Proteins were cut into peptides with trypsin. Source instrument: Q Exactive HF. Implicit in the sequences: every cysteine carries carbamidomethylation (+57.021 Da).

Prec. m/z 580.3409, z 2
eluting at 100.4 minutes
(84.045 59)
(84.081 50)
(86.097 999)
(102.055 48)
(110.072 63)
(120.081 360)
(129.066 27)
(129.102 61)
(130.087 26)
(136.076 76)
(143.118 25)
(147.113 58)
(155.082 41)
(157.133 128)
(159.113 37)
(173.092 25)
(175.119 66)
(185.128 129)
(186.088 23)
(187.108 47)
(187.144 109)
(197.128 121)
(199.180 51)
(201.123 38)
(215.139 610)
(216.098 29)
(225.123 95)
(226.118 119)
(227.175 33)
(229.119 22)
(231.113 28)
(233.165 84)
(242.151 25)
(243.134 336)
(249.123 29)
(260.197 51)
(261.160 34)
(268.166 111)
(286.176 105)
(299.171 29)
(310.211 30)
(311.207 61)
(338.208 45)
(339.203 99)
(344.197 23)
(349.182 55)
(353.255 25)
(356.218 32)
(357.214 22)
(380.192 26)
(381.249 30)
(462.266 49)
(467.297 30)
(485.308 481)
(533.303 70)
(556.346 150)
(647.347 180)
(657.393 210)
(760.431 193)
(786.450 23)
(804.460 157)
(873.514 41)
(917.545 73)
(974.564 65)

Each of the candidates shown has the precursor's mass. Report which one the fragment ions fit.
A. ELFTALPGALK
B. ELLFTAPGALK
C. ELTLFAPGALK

The answer is B, ELLFTAPGALK.

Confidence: confident, 99%
Labelled peaks: 84.045 is immonium E-H2O | 84.081 is immonium K-NH3 | 86.097 is immonium L/I | 102.055 is a(1)+ | 120.081 is immonium F | 129.066 is int. GA | 129.102 is y(1)-H2O+ | 130.087 is y(1)-NH3+ | 147.113 is y(1)+ | 155.082 is int. PG | 157.133 is int. AL-CO | 173.092 is int. TA | 185.128 is int. AL | 199.180 is int. LL-CO | 215.139 is a(2)+ | 225.123 is b(2)-H2O+ | 226.118 is int. APG | 227.175 is int. LL | 231.113 is int. FT-H2O | 233.165 is int. LF-CO | 242.151 is int. GAL | 243.134 is b(2)+ | 249.123 is int. FT | 260.197 is y(2)+ | 261.160 is int. LF | 338.208 is b(3)-H2O+ | 339.203 is int. PGAL | 356.218 is b(3)+ | 485.308 is y(5)+ | 556.346 is y(6)+ | 657.393 is y(7)+ | 786.450 is y(8)-H2O+ | 804.460 is y(8)+ | 917.545 is y(9)+